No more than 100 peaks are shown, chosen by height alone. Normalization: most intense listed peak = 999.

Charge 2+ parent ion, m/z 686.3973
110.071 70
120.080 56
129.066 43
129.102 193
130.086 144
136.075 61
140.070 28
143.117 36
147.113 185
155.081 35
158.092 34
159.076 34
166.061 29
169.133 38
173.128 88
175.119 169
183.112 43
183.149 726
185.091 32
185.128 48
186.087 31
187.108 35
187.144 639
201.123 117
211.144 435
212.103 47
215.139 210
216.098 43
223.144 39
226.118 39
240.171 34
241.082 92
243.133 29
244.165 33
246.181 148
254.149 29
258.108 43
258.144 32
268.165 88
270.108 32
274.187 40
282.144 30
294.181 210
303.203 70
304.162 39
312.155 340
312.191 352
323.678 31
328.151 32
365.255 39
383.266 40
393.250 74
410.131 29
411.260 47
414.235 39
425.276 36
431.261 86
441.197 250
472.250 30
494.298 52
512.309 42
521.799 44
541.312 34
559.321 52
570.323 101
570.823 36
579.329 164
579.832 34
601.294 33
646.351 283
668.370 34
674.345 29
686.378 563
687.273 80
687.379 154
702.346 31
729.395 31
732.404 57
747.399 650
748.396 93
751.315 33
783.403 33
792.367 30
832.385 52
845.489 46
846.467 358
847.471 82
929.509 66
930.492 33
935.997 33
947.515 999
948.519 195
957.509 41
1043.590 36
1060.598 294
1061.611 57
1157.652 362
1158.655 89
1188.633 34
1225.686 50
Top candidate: TLPLTVTSQQGVK - confident, 99%
Mods: none | Error: +2.3 ppm | Protein: Latent-transforming growth factor beta-binding protein 1 (LTBP1, Q14766) | Location: 463-475 | Organism: Homo sapiens | Observed mass: 1370.780 Da
Peaks accounted for: 129.102 = y1-H2O+; 130.086 = y1-NH3+; 147.113 = y1+; 158.092 = QG-CO internal; 173.128 = TV-CO internal; 183.112 = TV-H2O internal; 183.149 = LP-CO internal; 186.087 = QG internal; 187.144 = a2+; 201.123 = TV internal; 211.144 = LP internal; 215.139 = b2+; 216.098 = SQ internal; 246.181 = y2+; 294.181 = b3-H2O+; 303.203 = y3+; 312.191 = b3+; 323.678 = y6++; 411.260 = PLTV internal; 414.235 = y4-NH3+; 425.276 = b4+; 431.261 = y4+; 512.309 = PLTVT internal; 521.799 = y10-H2O++; 559.321 = y5+; 570.323 = y11-H2O++; 570.823 = y11-H2O++ iso1; 579.329 = y11++; 579.832 = y11++ iso1; 646.351 = y6+; 729.395 = y7-H2O+; 747.399 = y7+; 748.396 = y7+ iso1; 846.467 = y8+; 847.471 = y8+ iso1; 929.509 = y9-H2O+; 930.492 = y9-NH3+; 947.515 = y9+; 948.519 = y9+ iso1; 1060.598 = y10+; 1157.652 = y11+; 1158.655 = y11+ iso1; 1225.686 = b12+

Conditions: The origin of the sample is Homo sapiens. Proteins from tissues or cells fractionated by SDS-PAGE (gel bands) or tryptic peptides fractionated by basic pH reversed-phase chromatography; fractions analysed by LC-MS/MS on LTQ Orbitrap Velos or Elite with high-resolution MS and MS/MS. Experimental condition: clinical group: histologically normal; time: adult; material: platelets; extract: SDS-PAGE gel protein fractionation; method: gel fractionation, LTQ Orbitrap Elite; fraction: 02. These are HCD spectra.